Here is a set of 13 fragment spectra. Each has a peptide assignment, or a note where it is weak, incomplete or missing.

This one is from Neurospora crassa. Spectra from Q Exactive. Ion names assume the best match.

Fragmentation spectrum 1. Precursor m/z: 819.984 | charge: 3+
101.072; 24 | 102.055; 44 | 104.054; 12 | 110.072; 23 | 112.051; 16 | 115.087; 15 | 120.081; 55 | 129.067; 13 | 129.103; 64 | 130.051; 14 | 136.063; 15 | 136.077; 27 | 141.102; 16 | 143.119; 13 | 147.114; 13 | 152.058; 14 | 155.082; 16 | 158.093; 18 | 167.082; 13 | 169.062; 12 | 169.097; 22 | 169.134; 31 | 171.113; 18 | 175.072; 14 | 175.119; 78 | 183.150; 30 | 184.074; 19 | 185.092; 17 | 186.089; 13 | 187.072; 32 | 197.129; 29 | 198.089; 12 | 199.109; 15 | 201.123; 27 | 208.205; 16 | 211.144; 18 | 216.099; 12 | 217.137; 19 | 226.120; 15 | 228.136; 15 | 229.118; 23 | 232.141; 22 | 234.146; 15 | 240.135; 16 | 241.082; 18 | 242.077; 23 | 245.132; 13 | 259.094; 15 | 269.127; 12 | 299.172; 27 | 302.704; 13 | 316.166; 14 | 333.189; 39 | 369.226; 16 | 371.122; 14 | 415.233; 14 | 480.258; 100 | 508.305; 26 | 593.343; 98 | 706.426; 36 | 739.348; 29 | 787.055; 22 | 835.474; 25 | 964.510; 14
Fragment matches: -
Call: unidentified

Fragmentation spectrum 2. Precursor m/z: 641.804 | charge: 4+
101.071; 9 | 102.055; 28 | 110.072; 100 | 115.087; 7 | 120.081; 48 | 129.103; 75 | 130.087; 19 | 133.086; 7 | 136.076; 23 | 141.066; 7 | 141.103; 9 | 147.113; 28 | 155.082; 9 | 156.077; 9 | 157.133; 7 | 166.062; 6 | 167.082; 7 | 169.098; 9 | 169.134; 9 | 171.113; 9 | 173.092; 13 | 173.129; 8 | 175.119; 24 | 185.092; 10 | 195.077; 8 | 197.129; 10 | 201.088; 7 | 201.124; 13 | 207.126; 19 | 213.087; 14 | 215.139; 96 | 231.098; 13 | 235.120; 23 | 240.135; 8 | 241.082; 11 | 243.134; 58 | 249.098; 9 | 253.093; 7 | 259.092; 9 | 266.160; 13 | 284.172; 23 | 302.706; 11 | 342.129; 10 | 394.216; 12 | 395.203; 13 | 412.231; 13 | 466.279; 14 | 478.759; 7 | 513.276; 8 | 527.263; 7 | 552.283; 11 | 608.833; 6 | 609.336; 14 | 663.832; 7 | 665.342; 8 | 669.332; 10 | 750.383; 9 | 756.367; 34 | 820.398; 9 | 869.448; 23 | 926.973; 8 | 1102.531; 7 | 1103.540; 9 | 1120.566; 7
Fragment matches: -
Call: no peptide assigned

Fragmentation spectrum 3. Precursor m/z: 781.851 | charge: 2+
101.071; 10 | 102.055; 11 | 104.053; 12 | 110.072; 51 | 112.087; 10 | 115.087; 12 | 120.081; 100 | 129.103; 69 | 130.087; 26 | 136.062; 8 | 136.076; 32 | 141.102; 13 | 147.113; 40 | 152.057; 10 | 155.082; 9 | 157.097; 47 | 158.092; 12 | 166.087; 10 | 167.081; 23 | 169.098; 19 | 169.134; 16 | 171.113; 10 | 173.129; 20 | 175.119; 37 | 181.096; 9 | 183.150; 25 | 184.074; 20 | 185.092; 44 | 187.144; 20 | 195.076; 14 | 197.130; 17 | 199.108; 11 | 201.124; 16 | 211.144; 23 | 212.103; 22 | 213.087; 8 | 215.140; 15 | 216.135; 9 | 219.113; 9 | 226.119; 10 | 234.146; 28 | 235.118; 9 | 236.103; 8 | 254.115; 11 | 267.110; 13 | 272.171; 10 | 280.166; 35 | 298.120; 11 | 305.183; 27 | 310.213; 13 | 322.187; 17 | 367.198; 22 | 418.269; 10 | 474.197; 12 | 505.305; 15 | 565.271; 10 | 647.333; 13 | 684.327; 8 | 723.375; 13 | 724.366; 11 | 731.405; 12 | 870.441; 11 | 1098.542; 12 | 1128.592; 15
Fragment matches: 147.113 -> y(1) +K, 234.146 -> y(2) +S, 305.183 -> y(3) +A, 418.269 -> y(4) +L, 505.305 -> y(5) +S, 723.375 -> y(7) +SM, 870.441 -> y(8) +F, 1098.542 -> y(10) +PM, 185.092 -> b(2) +SP, 129.103 -> y(1)-H2O, 130.087 -> y(1)-NH3, 216.135 -> y(2)-H2O, 167.081 -> b(2)-H2O, 280.166 -> b(3)-H2O, 367.198 -> b(4)-H3PO4, 157.097 -> a(2), 104.053 -> immonium M, 120.081 -> immonium F, 724.366 -> y(7) isotope
Call: SPLS(ph)PMFSMSLASK
Probability correct: 85%
Competing matches: S(ph)PLSPMFSMSLASK (prob. 10%)

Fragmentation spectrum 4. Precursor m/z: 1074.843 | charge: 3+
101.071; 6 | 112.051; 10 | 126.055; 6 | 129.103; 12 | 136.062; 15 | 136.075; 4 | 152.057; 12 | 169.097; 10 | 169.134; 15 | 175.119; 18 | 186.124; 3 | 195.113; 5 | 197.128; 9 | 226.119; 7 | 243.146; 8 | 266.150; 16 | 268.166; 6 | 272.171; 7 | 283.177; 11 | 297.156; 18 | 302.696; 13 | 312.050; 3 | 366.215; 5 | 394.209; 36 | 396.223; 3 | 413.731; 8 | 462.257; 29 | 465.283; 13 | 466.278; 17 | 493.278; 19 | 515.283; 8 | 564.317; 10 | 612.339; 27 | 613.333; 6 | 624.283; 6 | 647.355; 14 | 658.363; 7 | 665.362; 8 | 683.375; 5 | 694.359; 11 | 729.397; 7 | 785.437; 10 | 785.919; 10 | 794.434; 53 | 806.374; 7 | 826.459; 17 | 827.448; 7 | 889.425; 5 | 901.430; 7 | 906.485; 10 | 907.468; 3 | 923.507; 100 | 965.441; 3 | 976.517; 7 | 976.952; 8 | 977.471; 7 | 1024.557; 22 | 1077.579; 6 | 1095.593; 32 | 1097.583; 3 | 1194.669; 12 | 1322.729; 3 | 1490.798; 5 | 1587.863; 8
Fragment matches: -
Call: unidentified

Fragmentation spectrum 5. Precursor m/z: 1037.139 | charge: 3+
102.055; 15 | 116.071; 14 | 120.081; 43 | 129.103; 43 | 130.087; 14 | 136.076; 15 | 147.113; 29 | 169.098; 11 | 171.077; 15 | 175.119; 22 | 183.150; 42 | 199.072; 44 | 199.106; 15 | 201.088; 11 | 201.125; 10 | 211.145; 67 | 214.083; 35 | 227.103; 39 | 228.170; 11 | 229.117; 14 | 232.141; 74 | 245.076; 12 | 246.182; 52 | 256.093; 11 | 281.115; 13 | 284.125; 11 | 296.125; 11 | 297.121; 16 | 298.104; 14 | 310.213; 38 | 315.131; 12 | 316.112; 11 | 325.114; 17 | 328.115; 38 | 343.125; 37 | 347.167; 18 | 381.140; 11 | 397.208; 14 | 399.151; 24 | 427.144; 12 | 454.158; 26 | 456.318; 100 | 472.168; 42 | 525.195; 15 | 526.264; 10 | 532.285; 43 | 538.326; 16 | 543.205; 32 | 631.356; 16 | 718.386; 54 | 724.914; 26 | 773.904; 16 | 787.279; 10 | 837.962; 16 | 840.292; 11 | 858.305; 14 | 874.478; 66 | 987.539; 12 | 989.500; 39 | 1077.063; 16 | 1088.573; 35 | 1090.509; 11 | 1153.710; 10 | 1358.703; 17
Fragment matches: -
Call: no peptide assigned

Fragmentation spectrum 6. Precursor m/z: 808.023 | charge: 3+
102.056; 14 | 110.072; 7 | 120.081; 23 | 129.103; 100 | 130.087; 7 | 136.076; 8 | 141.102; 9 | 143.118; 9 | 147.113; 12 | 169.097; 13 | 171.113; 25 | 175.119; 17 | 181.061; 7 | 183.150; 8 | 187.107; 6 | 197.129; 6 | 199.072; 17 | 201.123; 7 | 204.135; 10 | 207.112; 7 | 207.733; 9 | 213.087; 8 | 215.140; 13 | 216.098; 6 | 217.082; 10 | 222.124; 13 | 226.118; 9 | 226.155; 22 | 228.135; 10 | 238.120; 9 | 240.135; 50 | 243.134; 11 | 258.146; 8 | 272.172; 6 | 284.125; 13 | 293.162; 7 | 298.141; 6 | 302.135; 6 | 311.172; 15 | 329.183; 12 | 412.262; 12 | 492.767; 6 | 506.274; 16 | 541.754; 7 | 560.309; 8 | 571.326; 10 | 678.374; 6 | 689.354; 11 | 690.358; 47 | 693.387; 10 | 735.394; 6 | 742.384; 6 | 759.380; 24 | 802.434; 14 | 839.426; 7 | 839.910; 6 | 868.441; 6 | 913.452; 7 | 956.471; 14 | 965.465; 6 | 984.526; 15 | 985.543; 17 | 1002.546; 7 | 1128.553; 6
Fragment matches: -
Call: unidentified

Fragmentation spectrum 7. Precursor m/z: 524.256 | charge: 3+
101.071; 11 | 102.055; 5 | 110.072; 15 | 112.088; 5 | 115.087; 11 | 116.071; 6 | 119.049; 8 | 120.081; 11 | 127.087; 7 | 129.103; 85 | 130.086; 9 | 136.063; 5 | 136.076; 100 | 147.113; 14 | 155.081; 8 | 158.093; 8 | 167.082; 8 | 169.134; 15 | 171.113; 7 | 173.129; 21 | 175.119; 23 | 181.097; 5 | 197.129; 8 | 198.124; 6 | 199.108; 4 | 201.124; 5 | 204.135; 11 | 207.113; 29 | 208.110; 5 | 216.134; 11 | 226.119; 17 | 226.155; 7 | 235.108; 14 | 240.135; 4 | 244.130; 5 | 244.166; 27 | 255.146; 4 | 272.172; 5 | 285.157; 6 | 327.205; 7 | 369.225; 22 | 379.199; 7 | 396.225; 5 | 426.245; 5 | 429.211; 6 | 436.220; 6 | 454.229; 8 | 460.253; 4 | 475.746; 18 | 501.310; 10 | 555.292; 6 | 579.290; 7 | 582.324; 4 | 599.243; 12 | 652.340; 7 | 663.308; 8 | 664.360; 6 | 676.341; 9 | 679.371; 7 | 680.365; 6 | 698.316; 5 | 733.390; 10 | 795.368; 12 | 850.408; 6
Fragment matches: 147.113 -> y(1) +K, 244.166 -> y(2) +P, 599.243 -> y(5) +SST(ph), 698.316 -> y(6) +V, 795.368 -> y(7) +P, 235.108 -> b(2) +YA, 663.308 -> b(6), 129.103 -> y(1)-H2O, 130.086 -> y(1)-NH3, 226.155 -> y(2)-H2O, 327.205 -> y(3)-H3PO4, 207.113 -> a(2), 429.211 -> internal-ADKN, 136.076 -> immonium Y
Call: YAADKNIPVSST(ph)PK
Probability correct: 75%
Competing matches: YAADKNIPVSS(ph)TPK (prob. 10%); YAADKNIPVS(ph)STPK (prob. 10%)

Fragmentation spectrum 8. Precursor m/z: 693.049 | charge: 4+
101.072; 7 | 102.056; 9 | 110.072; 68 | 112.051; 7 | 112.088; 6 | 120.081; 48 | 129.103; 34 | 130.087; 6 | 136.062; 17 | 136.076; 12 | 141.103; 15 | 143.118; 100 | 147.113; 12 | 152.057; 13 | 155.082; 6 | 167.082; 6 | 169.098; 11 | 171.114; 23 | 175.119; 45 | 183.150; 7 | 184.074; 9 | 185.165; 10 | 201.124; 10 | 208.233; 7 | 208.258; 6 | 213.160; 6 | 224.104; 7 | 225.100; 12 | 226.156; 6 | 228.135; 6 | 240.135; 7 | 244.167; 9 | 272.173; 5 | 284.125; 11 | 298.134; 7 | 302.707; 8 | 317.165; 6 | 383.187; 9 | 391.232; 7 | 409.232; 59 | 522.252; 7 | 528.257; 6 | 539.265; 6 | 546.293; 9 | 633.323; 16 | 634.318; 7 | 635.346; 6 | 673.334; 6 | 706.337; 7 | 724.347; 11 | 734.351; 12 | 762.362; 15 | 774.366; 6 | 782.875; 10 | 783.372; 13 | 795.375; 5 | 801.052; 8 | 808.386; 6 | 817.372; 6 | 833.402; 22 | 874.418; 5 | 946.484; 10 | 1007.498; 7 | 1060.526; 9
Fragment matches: -
Call: no reliable match

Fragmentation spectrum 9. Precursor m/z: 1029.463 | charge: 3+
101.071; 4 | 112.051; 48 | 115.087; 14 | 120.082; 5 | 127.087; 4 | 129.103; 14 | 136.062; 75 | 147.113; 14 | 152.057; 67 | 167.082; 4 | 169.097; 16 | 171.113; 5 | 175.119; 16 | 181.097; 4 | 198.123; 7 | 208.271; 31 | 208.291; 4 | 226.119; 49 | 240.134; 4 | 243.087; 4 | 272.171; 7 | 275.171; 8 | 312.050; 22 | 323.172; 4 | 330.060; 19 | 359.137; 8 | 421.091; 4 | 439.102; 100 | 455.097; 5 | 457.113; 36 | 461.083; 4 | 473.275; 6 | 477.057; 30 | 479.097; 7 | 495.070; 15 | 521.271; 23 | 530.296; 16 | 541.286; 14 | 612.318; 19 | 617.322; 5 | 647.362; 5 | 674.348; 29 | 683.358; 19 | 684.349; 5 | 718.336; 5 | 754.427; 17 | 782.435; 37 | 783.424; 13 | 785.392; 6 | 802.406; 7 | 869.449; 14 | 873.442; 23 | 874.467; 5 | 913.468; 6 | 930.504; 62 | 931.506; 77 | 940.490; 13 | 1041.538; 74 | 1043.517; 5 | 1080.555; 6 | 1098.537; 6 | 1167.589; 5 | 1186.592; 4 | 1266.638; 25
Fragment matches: -
Call: none found

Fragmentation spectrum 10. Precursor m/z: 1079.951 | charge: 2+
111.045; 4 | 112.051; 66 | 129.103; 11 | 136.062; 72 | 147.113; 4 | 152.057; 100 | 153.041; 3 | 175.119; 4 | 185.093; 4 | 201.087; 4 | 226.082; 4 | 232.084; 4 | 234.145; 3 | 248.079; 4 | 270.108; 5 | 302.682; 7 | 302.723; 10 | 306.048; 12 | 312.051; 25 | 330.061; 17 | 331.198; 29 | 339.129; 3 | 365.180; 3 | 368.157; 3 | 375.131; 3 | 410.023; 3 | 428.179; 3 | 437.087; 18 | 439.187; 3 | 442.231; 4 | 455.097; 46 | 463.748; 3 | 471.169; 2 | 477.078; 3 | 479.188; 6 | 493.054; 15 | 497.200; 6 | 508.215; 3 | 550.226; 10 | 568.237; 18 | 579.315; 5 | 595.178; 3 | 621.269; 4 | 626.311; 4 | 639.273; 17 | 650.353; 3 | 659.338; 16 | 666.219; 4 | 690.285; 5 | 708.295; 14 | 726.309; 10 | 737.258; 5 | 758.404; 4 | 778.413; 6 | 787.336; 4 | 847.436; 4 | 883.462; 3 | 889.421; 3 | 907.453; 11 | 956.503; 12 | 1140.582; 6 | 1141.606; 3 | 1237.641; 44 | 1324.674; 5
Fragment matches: 147.113 -> y(1) +K, 234.145 -> y(2) +S, 331.198 -> y(3) +P, 659.338 -> y(6) +AQE, 758.404 -> y(7) +V, 956.503 -> y(9) +PT, 1140.582 -> y(11) +PS, 1237.641 -> y(12) +P, 1324.674 -> y(13) +S, 201.087 -> b(2) +AE, 129.103 -> y(1)-H2O, 442.231 -> y(4)-H2O, 270.108 -> b(3)-H3PO4, 428.179 -> b(5)-H3PO4, 595.178 -> b(6)-H3PO4, 666.219 -> b(7)-H3PO4, 737.258 -> b(8)-H3PO4, 579.315 -> internal-PPSPTV, 626.311 -> internal-PTVAQE
Call: AES(ph)SAS(ph)AASPPSPTVAQEPSK
Probability correct: 60%
Competing matches: AESS(ph)AS(ph)AASPPSPTVAQEPSK (prob. 30%); AES(ph)SASAAS(ph)PPSPTVAQEPSK (prob. 5%)

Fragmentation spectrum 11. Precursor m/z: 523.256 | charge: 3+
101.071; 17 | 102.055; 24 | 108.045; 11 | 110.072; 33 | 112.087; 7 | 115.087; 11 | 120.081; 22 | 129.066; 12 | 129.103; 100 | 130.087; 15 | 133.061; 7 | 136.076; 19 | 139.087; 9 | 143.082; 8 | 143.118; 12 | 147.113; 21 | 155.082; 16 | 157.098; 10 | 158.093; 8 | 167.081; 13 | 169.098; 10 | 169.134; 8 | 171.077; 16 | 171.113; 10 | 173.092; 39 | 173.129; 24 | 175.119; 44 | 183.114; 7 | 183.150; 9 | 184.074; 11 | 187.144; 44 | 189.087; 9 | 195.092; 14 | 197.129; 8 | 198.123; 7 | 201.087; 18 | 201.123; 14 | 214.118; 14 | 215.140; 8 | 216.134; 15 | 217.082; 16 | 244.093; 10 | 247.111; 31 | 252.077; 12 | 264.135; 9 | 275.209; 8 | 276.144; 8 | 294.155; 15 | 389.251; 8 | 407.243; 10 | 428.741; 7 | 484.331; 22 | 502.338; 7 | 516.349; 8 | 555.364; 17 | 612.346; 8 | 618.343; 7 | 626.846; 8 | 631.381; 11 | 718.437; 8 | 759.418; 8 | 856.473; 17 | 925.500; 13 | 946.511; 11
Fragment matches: 175.119 -> y(1) +R, 389.251 -> y(3) +TI, 502.338 -> y(4) +L, 759.418 -> y(6) +PC(cam), 856.473 -> y(7) +P, 428.741 -> y(7)++, 217.082 -> b(2) +TD, 158.093 -> y(1)-NH3, 484.331 -> y(4)-H2O, 925.500 -> y(8)-H3PO4, 189.087 -> a(2), 112.087 -> immonium R-NH3
Call: TDLSKS(ph)PPC(cam)LTIR
Probability correct: 90%
Competing matches: TDLS(ph)KSPPC(cam)LTIR (prob. 10%)

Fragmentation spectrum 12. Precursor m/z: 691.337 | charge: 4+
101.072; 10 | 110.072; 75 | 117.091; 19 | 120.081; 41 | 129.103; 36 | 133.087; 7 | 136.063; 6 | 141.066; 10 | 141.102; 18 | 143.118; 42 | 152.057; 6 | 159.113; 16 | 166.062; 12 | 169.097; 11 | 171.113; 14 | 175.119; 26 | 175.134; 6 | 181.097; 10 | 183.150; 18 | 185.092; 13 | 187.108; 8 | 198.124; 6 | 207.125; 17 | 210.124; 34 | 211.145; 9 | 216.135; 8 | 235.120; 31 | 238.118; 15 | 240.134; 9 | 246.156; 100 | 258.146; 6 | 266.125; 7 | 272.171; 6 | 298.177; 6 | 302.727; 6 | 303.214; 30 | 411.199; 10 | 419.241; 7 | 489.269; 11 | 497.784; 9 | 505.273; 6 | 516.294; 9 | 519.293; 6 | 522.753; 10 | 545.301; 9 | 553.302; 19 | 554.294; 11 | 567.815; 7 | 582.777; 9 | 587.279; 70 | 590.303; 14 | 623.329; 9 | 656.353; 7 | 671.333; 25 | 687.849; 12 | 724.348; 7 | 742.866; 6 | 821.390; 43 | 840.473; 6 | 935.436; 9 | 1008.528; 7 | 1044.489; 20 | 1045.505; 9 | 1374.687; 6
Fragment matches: -
Call: unidentified

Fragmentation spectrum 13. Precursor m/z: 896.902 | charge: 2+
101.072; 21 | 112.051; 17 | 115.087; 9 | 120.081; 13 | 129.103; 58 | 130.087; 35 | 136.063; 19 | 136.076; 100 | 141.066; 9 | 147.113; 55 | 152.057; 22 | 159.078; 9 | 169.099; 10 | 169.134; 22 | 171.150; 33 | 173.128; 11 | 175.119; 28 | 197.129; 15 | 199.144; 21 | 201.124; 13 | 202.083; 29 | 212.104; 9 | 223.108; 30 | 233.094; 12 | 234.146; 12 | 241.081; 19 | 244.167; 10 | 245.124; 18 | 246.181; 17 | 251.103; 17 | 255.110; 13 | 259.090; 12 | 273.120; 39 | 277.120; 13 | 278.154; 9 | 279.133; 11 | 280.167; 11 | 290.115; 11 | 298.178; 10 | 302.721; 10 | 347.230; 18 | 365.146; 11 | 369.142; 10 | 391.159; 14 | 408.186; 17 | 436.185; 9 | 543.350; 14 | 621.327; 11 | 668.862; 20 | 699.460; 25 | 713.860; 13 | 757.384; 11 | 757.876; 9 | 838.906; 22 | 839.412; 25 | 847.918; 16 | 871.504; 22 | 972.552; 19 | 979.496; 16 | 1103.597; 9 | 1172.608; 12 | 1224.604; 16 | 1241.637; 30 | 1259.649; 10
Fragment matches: 147.113 -> y(1) +K, 246.181 -> y(2) +V, 347.230 -> y(3) +T, 543.350 -> y(5) +PV, 699.460 -> y(6) +R, 871.504 -> y(8) +GD, 972.552 -> y(9) +T, 1103.597 -> y(10) +M, 251.103 -> b(2) +YS, 365.146 -> b(4) +GG, 436.185 -> b(5) +A, 129.103 -> y(1)-H2O, 130.087 -> y(1)-NH3, 1172.608 -> y(11)-H3PO4, 1259.649 -> y(12)-H3PO4, 233.094 -> b(2)-H2O, 290.115 -> b(3)-H2O, 223.108 -> a(2), 408.186 -> a(5), 847.918 -> p-H3PO4++, 202.083 -> internal-SGG, 273.120 -> internal-SGGA, 280.167 -> internal-PVT-H2O, 298.178 -> internal-PVT, 136.076 -> immonium Y
Call: YSGGASS(ph)MTGDRPVTVK
Probability correct: 75%
Competing matches: YSGGAS(ph)SMTGDRPVTVK (prob. 25%)